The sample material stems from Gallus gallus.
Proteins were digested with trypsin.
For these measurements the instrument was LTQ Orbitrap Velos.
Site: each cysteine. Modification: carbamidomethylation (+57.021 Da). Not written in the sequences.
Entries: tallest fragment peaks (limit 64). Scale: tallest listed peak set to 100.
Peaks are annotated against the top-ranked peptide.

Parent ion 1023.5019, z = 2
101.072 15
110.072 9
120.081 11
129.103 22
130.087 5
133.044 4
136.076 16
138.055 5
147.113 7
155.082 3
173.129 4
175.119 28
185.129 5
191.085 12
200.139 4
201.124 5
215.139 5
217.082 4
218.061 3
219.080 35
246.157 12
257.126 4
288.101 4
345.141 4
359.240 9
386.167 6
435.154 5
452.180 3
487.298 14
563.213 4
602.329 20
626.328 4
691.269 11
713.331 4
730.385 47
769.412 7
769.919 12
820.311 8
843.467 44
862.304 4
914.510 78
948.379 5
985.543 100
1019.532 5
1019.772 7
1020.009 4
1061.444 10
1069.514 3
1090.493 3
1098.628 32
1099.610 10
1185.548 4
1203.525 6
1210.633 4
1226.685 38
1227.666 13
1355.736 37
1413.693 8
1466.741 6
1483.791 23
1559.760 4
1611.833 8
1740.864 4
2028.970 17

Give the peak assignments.
immonium Q = 101.072 | b2-CH4SO+ = 155.082 | y1+ = 175.119 | LA internal = 185.129 | a2+ = 191.085 | SE internal = 217.082 | b2+ = 219.080 | y2+ = 246.157 | QQ internal = 257.126 | b3-H2O+ = 288.101 | SEQ internal = 345.141 | y3+ = 359.240 | EQQ internal = 386.167 | b4+ = 435.154 | y4+ = 487.298 | b5+ = 563.213 | y5+ = 602.329 | b6+ = 691.269 | y6+ = 730.385 | b7+ = 820.311 | y7+ = 843.467 | y8+ = 914.510 | b8+ = 948.379 | y9+ = 985.543 | b9+ = 1061.444 | y10+ = 1098.628 | b11+ = 1203.525 | y11+ = 1226.685 | y12+ = 1355.736 | y13-NH3+ = 1466.741 | y13+ = 1483.791 | y14+ = 1611.833

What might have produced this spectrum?
M(ox)ASEQQEQLAALQDQLAR - almost certain

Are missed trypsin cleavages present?
No site was missed.